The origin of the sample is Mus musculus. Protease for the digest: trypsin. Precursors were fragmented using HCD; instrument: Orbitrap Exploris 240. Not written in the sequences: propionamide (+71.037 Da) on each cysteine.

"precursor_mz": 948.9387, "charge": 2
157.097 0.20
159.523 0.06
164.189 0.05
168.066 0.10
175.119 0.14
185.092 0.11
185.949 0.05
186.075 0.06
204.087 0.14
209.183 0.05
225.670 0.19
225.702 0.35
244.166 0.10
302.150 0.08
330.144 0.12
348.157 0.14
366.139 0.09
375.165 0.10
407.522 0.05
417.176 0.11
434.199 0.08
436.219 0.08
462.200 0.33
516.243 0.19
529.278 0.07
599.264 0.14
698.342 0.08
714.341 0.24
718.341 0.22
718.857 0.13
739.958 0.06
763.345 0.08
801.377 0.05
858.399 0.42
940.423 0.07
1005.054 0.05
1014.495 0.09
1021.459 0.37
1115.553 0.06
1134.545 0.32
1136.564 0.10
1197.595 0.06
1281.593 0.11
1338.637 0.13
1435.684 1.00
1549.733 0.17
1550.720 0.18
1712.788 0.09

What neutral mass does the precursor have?
Computed: 1895.863 Da. Method: (m/z − 1.00728) × 2.

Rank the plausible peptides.
SPYNPGFLYGSPTPEDR - 0.99

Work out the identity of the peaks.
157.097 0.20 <a2>
159.523 0.06 <?>
164.189 0.05 <?>
168.066 0.10 <?>
175.119 0.14 <y1>
185.092 0.11 <b2>
185.949 0.05 <?>
186.075 0.06 <?>
204.087 0.14 <?>
209.183 0.05 <?>
225.670 0.19 <?>
225.702 0.35 <?>
244.166 0.10 <?>
302.150 0.08 <PGF internal>
330.144 0.12 <b3-H2O>
348.157 0.14 <b3>
366.139 0.09 <?>
375.165 0.10 <PYN internal>
407.522 0.05 <?>
417.176 0.11 <?>
434.199 0.08 <?>
436.219 0.08 <?>
462.200 0.33 <b4>
516.243 0.19 <y4>
529.278 0.07 <?>
599.264 0.14 <?>
698.342 0.08 <?>
714.341 0.24 <y6>
718.341 0.22 <y13(2+)>
718.857 0.13 <?>
739.958 0.06 <?>
763.345 0.08 <b7>
801.377 0.05 <y7>
858.399 0.42 <y8>
940.423 0.07 <precursor-NH3(2+)>
1005.054 0.05 <?>
1014.495 0.09 <?>
1021.459 0.37 <y9>
1115.553 0.06 <?>
1134.545 0.32 <y10>
1136.564 0.10 <?>
1197.595 0.06 <?>
1281.593 0.11 <?>
1338.637 0.13 <y12>
1435.684 1.00 <y13>
1549.733 0.17 <y14>
1550.720 0.18 <?>
1712.788 0.09 <y15>

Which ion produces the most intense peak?
Peak m/z 1435.684 -> y13: the last 13 residues (PGFLYGSPTPEDR), charge 1+.

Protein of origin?
Alpha-sarcoglycan (Sgca, P82350), residues 82 to 98.

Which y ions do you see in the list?
y1, y4, y6, y7, y8, y9, y10, y12, y13, y14 and y15.

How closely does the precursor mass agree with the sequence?
Calculation gives m/z 948.9418, hence an error of -3.2 ppm.